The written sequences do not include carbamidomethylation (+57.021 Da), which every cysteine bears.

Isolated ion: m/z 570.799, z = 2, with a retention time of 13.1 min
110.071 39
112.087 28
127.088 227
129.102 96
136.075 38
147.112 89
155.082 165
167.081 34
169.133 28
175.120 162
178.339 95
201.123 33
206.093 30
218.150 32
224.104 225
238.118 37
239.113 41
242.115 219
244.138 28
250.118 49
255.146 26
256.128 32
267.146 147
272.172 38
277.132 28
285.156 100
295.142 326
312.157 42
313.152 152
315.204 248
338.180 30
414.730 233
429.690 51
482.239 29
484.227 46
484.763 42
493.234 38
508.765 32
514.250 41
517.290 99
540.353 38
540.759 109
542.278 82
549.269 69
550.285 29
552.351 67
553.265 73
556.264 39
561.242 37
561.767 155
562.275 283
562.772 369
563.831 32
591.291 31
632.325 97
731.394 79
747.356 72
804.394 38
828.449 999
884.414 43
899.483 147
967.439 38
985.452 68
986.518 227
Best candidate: GPSAPVDTTPAK (confidence 99%)
Modified residues: none; Formula: C49H81N13O18; Monoisotopic mass: 1139.5823 Da; Share of listed intensity explained: 58%; Bond coverage: 8 of 11; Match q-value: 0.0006; Protein's organism: Homo sapiens; Neutral mass: 1139.583 Da; Order not fixed by the main ion series: G1-P2, D7-T9
Peak assignments:
- a2, 127.088
- y1-H2O, 129.102
- y1, 147.112
- b2, 155.082
- y2-NH3, 201.123
- y2, 218.150
- b3-H2O, 224.104
- int PSA-H2O, 238.118
- b3, 242.115
- int PSA, 256.128
- a4, 285.156
- b4-H2O, 295.142
- int PVD, 312.157
- b4, 313.152
- y3, 315.204
- y8²⁺, 414.730
- y10-H2O²⁺, 484.763
- int PVDTT, 514.250
- y6, 632.325
- y7, 731.394
- y8, 828.449
- y9, 899.483
- y10, 986.518

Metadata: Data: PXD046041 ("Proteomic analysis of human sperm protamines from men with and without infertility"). Organism of origin: Homo sapiens. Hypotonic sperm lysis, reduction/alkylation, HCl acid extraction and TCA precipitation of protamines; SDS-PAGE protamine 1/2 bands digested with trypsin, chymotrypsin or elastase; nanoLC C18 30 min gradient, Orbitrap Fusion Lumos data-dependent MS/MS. Recorded for this sample: material: sperm; extract: acid-extracted protamines, gel bands of protamine 1 and 2. Protein digestion was performed with trypsin. Measured on Orbitrap Fusion Lumos.